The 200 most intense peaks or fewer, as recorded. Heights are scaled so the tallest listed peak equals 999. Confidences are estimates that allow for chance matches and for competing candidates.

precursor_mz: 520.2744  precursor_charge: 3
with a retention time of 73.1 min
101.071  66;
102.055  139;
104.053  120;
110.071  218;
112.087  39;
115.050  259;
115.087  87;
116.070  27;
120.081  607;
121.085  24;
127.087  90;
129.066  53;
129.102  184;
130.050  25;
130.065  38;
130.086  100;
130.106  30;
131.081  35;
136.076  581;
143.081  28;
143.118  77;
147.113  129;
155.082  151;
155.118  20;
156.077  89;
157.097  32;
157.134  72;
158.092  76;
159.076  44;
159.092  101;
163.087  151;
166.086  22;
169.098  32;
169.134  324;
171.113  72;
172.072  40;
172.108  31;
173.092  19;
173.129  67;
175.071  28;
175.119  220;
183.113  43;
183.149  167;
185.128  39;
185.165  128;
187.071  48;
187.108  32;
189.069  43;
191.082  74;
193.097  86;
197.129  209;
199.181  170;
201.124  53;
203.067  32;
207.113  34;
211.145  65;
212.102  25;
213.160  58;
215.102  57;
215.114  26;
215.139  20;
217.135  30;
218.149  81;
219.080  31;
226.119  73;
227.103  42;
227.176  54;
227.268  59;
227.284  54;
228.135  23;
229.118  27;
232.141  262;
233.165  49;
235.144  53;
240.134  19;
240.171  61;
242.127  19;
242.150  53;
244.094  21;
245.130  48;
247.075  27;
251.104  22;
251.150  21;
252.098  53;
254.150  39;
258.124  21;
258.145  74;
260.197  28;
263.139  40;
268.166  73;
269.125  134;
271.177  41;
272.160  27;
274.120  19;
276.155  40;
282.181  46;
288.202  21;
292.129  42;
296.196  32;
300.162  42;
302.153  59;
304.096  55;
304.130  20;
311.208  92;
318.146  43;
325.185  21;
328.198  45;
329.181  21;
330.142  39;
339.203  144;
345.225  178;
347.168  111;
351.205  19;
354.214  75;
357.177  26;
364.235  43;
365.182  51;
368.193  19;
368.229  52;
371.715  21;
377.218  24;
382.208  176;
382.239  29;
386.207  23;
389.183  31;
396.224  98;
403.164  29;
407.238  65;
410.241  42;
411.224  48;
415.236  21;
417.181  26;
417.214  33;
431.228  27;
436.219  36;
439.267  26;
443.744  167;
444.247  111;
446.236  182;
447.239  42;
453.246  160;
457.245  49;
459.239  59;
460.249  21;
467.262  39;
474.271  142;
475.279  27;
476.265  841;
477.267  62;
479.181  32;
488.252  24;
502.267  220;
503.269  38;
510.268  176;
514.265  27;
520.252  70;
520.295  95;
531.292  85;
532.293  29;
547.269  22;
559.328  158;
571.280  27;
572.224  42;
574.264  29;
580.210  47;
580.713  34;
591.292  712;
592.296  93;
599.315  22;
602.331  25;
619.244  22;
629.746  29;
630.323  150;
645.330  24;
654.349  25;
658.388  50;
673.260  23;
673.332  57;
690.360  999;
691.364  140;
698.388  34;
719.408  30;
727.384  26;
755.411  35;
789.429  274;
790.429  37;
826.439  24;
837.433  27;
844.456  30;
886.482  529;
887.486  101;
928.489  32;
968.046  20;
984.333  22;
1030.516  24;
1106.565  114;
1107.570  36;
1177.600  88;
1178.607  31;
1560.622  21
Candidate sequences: {"[Carbamyl]-AGPLAGYPVVDMGIR": "85%", "other": "15%"}
Elemental formula: C69H111N19O20S; Monoisotopic mass: 1557.7973 Da; Precursor error: +2.6 ppm; Share of listed intensity explained: 56%; Bond coverage: 14 of 14; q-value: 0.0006; Neutral mass: 1557.801 Da; Residues the ladder does not order: none
Ion assignments: 690.360 [y6]; 476.265 [y4]; 591.292 [y5]; 136.076 [imm(Y)]; 886.482 [y8]; 169.134 [int. PV-CO]; 789.429 [y7]; 115.050 [b1]; 175.119 [y1]; 502.267 [int. PLAGY]; 197.129 [int. PV]; 345.225 [y3]; 382.208 [b4]; 510.268 [b6]; 183.149 [int. PL-CO]; 443.744 [y8(2+)]; 453.246 [b5]; 155.082 [int. GP]; 339.203 [int. GPLA]; 691.364 [y6 M+1]; 269.125 [b3]; 104.053 [imm(M)]; 1106.565 [y10]; 444.247 [y8(2+) M+1]; 887.486 [y8 M+1]; 592.296 [y5 M+1]; 127.087 [int. GP-CO]; 1177.600 [y11]; 143.118 [int. GI-CO]; 158.092 [y1-NH3]; 354.214 [a4]; 268.166 [int. GPL]; 157.134 [int. LA-CO]; 171.113 [int. GI]; 101.071 [int. AG-CO]; 211.145 [int. PL]; 477.267 [y4 M+1]; 459.239 [y4-NH3]; 302.153 [int. MGI]; 673.332 [b7]; 215.102 [int. VD]; 304.096 [int. DMG]; 129.066 [int. AG]; 242.150 [int. LAG]; 411.224 [int. PVVD]; 282.181 [int. PLA]; 328.198 [y3-NH3]; 318.146 [int. GYP]; 189.069 [int. MG]; 292.129 [int. AGY]; 271.177 [y2-NH3]; 172.072 [b2]; 185.128 [int. LA]; 112.087 [imm(R-NH3)]; 503.269 [int. PLAGY M+1]; 790.429 [y7 M+1]; 1107.570 [y10 M+1]; 417.214 [int. GYPV]; 187.108 [int. VD-CO]; 296.196 [int. PVV]; 1178.607 [y11 M+1]; 219.080 [int. DM-CO]; 389.183 [int. AGYP]; 574.264 [y5-NH3]; 403.164 [int. VDMG]; 514.265 [precursor-H2O(3+)]; 247.075 [int. DM]; 417.181 [int. DMGI]; 599.315 [int. PLAGYP]; 288.202 [y2]

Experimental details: The sample was digested using trypsin. Frag. method: HCD.